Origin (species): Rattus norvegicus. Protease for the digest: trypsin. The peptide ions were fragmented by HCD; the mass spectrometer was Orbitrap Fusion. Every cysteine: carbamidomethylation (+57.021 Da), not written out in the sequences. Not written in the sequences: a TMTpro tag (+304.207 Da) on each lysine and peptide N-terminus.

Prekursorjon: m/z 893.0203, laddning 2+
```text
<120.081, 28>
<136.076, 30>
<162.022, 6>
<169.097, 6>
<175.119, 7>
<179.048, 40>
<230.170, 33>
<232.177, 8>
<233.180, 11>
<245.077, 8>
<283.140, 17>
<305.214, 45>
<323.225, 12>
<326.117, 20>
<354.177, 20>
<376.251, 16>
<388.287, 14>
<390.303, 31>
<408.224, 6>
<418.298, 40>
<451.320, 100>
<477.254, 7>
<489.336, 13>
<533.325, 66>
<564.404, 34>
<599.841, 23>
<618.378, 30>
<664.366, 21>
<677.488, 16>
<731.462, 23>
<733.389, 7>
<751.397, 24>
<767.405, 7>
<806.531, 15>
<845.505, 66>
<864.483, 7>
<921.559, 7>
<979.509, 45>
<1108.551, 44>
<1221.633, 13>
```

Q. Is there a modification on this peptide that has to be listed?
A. No.

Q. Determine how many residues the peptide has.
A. Residue count: 10.

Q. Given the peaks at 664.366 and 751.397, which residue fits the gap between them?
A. The observed gap, 87.031, agrees with the residue mass of serine (S), 87.032.

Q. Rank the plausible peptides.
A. IDMSLDEIIK
Probability correct: 99%

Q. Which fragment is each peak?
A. 245.077 -> int. DE, 305.214 -> intact tag, 390.303 -> a1, 418.298 -> b1, 451.320 -> y1, 533.325 -> b2, 564.404 -> y2, 664.366 -> b3, 677.488 -> y3, 733.389 -> b4-H2O, 751.397 -> b4, 806.531 -> y4, 864.483 -> b5, 921.559 -> y5, 979.509 -> b6, 1108.551 -> b7, 1221.633 -> b8

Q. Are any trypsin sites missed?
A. Missed cleavages: none.

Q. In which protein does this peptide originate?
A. UAP56-interacting factor (Fyttd1, Q7TQ84), residues 30 to 39.